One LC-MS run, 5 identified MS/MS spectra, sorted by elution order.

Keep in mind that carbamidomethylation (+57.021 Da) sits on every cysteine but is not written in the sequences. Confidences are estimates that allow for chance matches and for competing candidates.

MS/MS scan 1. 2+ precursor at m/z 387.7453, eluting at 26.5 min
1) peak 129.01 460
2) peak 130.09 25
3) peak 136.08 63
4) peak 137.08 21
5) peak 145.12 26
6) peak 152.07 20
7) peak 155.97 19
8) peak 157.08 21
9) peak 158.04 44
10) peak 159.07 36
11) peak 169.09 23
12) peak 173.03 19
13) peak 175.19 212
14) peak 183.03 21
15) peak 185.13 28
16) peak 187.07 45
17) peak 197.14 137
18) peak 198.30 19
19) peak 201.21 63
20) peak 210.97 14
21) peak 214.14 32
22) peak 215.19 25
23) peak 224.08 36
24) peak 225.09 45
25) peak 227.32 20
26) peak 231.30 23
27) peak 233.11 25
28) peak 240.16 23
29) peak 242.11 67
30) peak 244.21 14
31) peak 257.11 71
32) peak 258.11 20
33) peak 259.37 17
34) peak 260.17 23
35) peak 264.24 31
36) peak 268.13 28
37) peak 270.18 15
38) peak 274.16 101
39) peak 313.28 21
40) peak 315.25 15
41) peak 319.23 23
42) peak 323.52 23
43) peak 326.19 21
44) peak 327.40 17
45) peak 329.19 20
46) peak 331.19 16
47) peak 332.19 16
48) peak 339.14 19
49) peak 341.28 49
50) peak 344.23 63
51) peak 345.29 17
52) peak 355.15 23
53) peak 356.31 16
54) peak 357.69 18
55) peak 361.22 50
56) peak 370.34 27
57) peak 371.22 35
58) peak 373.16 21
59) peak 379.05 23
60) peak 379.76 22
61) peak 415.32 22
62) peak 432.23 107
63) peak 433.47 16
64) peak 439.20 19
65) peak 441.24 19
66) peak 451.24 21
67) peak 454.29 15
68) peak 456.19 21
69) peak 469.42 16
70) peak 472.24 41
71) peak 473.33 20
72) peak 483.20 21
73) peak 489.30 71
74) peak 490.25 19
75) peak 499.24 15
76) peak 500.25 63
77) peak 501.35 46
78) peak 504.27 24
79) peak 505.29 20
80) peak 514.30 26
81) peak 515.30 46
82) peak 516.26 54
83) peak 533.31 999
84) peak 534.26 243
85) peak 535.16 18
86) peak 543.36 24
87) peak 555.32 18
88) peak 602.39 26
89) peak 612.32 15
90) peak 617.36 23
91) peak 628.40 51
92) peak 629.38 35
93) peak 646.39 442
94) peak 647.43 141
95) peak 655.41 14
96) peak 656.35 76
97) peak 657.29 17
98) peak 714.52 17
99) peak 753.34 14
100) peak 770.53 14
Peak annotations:
175.19 → y1 +R
274.16 → y2 +V
361.22 → y3 +S
432.23 → y4 +A
533.31 → y5 +T
646.39 → y6 +I
157.08 → y1-H2O
257.11 → y2-NH3
344.23 → y3-NH3
515.30 → y5-H2O
516.26 → y5-NH3
628.40 → y6-H2O
225.09 → b2-NH3
326.19 → b3-NH3
214.14 → a2
534.26 → y5 13C
647.43 → y6 13C
Top hit: KITASVR
Confidence: 99%
Order taken from the database: none

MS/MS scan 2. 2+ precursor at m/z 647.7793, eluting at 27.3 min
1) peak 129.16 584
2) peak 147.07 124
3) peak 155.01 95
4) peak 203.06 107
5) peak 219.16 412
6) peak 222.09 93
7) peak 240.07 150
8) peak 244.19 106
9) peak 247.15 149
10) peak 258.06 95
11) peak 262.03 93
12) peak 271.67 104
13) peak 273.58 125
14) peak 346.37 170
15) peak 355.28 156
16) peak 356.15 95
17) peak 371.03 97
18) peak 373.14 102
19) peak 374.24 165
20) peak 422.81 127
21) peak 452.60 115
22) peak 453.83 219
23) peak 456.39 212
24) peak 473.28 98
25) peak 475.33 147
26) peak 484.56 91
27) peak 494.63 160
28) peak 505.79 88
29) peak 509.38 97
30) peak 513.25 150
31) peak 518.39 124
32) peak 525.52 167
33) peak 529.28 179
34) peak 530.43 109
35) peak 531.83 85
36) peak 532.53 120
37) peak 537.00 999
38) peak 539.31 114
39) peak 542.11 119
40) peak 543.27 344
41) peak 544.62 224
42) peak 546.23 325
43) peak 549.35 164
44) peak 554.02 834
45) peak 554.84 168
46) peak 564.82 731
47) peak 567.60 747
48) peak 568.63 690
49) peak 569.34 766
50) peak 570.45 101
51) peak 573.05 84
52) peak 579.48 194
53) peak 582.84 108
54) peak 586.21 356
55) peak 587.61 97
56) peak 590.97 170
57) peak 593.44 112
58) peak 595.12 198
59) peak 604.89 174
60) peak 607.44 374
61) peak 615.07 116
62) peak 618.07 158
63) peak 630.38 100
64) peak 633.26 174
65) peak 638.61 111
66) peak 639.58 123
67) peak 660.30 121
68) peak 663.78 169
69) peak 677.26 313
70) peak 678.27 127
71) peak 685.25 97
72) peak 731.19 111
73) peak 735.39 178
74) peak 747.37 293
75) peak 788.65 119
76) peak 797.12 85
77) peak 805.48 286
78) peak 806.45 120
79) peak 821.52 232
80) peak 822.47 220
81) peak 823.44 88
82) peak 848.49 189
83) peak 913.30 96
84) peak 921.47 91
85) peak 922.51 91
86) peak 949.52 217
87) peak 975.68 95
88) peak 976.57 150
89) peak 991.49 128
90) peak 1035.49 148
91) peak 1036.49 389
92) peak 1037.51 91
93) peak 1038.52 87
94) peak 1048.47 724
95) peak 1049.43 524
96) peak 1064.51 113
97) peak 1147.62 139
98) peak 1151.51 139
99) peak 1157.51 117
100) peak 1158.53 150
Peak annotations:
346.37 → y4
475.33 → y5 +E
546.23 → y6 +A
677.26 → y7 +M
805.48 → y8 +Q
991.49 → y10 +GE
1048.47 → y11 +G
1147.62 → y12 +V
247.15 → b2 +M[Oxidation]V
949.52 → b9
219.16 → a2
678.27 → y7 13C
806.45 → y8 13C
1049.43 → y11 13C
Top hit: M[Oxidation]VGGEQMAEGGGR
Confidence: 99%
Order taken from the database: G4-E5, G10-R13

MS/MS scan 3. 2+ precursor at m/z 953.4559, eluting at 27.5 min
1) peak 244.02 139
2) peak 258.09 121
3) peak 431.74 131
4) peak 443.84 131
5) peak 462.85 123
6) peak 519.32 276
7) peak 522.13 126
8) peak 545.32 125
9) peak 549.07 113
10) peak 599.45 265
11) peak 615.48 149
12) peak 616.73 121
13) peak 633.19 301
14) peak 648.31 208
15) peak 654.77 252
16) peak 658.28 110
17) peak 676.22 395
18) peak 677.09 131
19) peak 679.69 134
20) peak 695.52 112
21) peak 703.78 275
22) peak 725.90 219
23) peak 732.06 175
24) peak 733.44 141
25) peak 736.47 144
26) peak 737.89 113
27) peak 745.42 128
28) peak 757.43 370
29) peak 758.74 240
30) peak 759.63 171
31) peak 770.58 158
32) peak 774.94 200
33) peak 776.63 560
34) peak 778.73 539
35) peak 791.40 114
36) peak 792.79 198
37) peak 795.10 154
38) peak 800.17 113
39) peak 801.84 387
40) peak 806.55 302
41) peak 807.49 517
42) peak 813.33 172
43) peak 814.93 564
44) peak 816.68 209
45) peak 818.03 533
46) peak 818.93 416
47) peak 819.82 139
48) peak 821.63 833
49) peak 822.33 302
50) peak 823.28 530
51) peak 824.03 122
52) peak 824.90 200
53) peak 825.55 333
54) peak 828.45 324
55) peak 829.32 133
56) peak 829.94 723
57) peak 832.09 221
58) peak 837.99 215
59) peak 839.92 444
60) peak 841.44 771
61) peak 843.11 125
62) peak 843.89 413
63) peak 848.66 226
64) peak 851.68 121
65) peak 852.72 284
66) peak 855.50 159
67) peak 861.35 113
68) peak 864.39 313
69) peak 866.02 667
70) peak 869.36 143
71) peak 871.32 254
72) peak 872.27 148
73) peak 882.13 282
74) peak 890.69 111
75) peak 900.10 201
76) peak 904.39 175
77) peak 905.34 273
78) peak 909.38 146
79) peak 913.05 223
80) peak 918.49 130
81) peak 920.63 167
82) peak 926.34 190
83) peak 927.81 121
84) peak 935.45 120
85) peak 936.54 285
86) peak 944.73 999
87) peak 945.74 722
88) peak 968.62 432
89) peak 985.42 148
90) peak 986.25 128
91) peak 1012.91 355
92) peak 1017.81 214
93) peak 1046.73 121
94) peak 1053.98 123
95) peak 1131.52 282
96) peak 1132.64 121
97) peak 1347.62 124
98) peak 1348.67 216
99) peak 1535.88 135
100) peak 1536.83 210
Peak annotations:
519.32 → y5
648.31 → y6 +E
776.63 → y7 +Q
904.39 → y8 +K
1131.52 → y10 +NI
1347.62 → y12 +TD
1535.88 → y14 +ST
824.90 → y15 2+ +I
258.09 → b2 +QE
757.43 → b7-H2O
871.32 → b8-H2O
985.42 → b9-NH3
944.73 → precursor-H2O 2+
872.27 → b8-H2O 13C
1132.64 → y10 13C
Top hit: QEISTTDNIKQEGGEEK
Confidence: 99%
Order taken from the database: Q1-E2, S4-T5, T6-D7, N8-I9, G13-K17

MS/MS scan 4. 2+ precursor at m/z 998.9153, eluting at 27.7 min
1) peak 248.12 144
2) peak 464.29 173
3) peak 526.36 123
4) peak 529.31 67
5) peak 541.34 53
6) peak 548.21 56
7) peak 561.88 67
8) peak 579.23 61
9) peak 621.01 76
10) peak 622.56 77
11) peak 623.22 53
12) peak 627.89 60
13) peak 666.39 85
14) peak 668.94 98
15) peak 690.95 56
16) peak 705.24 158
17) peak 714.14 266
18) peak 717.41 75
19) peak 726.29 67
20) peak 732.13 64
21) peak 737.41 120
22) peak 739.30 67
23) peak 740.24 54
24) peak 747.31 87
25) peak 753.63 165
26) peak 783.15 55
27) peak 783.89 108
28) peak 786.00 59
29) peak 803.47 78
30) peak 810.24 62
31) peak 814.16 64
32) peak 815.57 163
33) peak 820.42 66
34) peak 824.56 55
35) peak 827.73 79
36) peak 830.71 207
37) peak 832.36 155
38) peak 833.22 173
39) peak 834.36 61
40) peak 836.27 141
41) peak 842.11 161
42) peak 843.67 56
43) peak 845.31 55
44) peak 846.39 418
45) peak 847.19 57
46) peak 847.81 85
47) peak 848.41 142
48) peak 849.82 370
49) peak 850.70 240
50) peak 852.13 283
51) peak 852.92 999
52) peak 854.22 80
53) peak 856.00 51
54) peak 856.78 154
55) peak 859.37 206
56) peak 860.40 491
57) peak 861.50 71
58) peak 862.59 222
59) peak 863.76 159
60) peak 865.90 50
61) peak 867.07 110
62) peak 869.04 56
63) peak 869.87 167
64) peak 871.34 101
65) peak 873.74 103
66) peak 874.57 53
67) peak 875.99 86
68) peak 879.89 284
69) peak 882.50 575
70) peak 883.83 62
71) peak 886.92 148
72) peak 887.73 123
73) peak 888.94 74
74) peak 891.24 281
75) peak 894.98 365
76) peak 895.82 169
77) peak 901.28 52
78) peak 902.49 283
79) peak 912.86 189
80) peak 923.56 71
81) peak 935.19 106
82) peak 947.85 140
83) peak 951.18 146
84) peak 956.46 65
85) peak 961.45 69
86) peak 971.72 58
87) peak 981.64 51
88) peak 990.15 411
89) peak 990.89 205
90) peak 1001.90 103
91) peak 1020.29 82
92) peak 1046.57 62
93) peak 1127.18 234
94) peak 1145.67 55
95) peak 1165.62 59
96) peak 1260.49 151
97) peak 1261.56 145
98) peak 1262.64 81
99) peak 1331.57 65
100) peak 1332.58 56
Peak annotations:
248.12 → y2 +TK
464.29 → y4 +SE
579.23 → y5 +D
666.39 → y6 +S
737.41 → y7 +A
852.13 → y8 +D
923.56 → y9 +A
1165.62 → y11 +EL
717.41 → b6
832.36 → b7 +D
961.45 → b8 +E
1260.49 → b11 +LAD
1331.57 → b12 +A
814.16 → b7-H2O
990.15 → precursor-H2O 2+
1261.56 → b11 13C
1332.58 → b12 13C
Top hit: ENSRDDDELADASDSETK
Confidence: 99%
Order taken from the database: E1-D6, S15-E16, T17-K18

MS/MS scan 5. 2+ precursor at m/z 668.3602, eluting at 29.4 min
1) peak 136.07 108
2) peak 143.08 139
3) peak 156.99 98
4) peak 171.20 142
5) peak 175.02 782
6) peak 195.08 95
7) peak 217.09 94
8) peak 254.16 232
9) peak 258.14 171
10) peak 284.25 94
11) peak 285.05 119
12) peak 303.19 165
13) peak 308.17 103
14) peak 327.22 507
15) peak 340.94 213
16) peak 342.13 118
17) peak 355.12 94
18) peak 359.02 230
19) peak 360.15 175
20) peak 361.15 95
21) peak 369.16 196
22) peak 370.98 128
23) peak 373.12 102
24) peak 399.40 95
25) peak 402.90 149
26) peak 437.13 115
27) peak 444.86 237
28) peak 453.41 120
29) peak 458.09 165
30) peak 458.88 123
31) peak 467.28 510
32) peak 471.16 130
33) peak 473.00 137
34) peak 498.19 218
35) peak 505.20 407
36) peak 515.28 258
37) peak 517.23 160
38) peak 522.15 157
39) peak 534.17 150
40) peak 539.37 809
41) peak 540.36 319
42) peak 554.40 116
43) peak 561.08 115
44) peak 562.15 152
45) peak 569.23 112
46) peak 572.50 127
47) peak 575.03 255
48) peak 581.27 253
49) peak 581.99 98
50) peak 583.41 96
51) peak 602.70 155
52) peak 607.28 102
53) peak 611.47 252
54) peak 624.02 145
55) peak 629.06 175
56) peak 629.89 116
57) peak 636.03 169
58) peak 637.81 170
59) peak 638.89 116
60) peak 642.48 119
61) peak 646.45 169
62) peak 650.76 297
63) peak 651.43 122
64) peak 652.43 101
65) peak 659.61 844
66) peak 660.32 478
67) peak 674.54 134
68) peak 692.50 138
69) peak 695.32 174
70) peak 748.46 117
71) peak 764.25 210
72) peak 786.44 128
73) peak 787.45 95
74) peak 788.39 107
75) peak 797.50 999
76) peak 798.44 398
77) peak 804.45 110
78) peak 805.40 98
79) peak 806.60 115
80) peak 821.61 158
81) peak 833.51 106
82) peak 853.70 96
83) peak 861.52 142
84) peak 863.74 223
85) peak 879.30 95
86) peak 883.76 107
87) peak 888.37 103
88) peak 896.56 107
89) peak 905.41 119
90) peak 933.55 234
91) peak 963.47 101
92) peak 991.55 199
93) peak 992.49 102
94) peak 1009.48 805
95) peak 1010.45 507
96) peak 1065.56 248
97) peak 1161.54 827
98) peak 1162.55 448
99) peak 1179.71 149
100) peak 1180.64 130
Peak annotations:
175.02 → y1 +R
797.50 → y7
399.40 → y7 2+
1009.48 → y9 +PD
505.20 → y9 2+
171.20 → b2 +GI
327.22 → b3 +R
539.37 → b5 +PD
695.32 → b7 +GV
933.55 → b9 +HT
467.28 → b9 2+
1161.54 → b11 +LD
522.15 → b5-NH3
143.08 → a2
659.61 → precursor-H2O 2+
660.32 → precursor-NH3 2+
540.36 → b5 13C
798.44 → y7 13C
1010.45 → y9 13C
1162.55 → b11 13C
Top hit: GIRPDGVHTLDR
Confidence: 99%
Order taken from the database: G1-I2, P4-D5, G6-V7, H8-T9, L10-D11

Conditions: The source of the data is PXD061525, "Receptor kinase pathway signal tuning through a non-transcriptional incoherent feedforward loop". Taxonomy: Arabidopsis thaliana. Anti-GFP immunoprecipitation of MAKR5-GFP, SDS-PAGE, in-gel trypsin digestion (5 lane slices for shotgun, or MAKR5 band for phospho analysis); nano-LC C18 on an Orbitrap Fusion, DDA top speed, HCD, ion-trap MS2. The sample: treatment: CLE45 peptide; material: roots; dose: 20 nM; time: 3 h treatment; extract: anti-GFP immunoprecipitate, gel lane 15-250 kDa. Enzyme used for proteolysis: trypsin. For these measurements the instrument was Orbitrap Fusion. Expect fragment mass errors of up to 0.5 m/z.